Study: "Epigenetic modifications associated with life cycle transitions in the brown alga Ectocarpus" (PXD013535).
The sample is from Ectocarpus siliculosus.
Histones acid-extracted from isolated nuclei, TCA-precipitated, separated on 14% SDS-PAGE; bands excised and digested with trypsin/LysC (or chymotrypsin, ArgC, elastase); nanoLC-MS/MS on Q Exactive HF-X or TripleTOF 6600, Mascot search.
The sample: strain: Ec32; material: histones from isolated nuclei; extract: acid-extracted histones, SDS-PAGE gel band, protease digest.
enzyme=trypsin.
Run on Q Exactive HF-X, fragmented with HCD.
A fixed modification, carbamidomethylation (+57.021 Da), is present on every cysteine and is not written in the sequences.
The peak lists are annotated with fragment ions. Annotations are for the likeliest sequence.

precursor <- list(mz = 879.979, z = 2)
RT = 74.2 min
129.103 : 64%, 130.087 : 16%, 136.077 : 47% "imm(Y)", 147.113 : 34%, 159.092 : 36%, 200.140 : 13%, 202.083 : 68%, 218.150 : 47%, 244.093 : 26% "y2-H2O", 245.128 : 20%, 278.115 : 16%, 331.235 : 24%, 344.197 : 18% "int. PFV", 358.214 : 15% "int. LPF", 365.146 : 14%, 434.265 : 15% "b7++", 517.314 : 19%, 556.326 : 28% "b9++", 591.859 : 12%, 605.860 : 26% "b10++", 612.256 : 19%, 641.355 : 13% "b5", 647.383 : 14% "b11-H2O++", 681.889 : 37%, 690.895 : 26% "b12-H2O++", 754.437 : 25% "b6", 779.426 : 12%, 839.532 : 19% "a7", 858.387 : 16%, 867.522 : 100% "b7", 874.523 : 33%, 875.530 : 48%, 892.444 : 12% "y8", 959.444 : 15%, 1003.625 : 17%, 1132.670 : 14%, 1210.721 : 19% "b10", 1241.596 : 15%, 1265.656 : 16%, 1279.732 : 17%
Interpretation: ARYLHLLPFVTSVEN
Confidence in the match: 0.90
Theoretical neutral mass: 1757.9465 Da; Residues the ladder does not order: A1-H5, P8-F9, T11-N15
Probable second peptide in the scan: SNYNFEKPFLWLAK [z=2] - 147.11 y1 | 202.08 b2 | 218.15 y2 | 331.24 y3 | 365.15 b3 | 517.31 y4 | 874.52 y7